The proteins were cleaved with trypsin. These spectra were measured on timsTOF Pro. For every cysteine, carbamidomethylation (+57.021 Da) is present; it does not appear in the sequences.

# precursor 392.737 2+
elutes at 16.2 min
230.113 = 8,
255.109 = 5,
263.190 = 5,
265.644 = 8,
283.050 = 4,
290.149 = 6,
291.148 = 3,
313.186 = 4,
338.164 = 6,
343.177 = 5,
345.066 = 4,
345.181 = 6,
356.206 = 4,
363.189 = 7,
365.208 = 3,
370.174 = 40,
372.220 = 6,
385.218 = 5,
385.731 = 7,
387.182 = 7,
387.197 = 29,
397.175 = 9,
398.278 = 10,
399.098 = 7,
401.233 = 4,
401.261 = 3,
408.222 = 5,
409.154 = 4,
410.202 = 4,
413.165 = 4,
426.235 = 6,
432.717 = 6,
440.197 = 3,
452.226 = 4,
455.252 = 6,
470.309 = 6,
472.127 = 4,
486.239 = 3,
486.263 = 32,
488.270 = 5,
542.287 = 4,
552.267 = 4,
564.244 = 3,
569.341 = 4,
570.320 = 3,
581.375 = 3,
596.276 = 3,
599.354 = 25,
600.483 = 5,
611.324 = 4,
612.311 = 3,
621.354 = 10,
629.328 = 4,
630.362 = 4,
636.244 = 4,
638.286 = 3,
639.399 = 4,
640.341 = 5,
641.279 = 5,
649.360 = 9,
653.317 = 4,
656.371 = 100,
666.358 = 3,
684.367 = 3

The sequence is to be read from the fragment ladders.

The precursor, m/z 392.737 with charge state 2+, has neutral mass 783.459 Da.

y ions: C-terminus first, starting mass water plus a proton (19.018):
y2 290.149: +271.131 = maybe D + R; order not shown
y3 387.197: +97.048 = P
y4 486.263: +99.066 = V
y5 599.354: +113.091 = L/I
y6 656.371: +57.017 = G
From the final y ion to the whole peptide (MH+): 128.10 = K

So far the sequence reads KGLVP[271.131 Da], with masses in place of the unread parts. Each L may be isoleucine.

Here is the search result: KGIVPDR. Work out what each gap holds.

DR accounts for the 271.131 gap (calc. 271.128).
Whole peptide: calculated 783.460 Da, measured 783.459.

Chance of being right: 99%
Labelled peaks: 656.371 is y_6 | 370.174 is y_3-NH3 | 486.263 is y_4 | 387.197 is y_3 | 599.354 is y_5 | 398.278 is b_4 | 290.149 is y_2